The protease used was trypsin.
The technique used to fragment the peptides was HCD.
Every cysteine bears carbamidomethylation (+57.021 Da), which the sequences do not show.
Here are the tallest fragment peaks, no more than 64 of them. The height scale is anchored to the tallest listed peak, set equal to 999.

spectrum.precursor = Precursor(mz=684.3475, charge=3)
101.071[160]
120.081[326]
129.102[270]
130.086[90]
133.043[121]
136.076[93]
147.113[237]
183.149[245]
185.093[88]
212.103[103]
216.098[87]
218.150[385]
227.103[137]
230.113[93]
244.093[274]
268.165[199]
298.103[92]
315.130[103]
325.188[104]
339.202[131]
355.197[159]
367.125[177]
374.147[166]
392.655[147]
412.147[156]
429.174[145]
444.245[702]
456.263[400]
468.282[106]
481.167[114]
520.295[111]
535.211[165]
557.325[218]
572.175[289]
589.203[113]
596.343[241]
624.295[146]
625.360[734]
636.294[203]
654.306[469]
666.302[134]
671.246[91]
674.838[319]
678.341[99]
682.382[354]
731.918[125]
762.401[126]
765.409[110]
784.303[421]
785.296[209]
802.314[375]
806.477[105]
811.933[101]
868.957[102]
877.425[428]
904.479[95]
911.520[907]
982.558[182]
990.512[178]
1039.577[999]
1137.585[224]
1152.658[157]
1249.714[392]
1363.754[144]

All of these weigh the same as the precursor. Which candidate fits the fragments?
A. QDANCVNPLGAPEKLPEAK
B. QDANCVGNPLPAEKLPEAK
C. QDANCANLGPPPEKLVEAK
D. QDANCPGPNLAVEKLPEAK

Choice A (QDANCVNPLGAPEKLPEAK).

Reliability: 0.99
Ions assigned:
101.071	a1
129.102	y1-H2O
130.086	y1-NH3
133.043	immonium C(cam)
147.113	y1
212.103	NP internal
216.098	a2
218.150	y2
227.103	PE internal
244.093	b2
268.165	PLG internal
298.103	b3-NH3
315.130	b3
325.188	NPL internal
339.202	PLGA internal
355.197	PEK internal
374.147	NCV internal
412.147	b4-NH3
429.174	b4
444.245	y4
456.263	y8(2+)
468.282	PEKL internal
520.295	y10(2+)
557.325	y5
572.175	b5-NH3
589.203	b5
625.360	y12(2+)
671.246	b6-NH3
678.341	precursor-H2O(3+)
682.382	y13(2+)
731.918	y14(2+)
784.303	b7-H2O
785.296	b7-NH3
802.314	b7
811.933	y15(2+)
868.957	y16(2+)
904.479	y17(2+)
911.520	y8
982.558	y9
1039.577	y10
1152.658	y11
1249.714	y12
1363.754	y13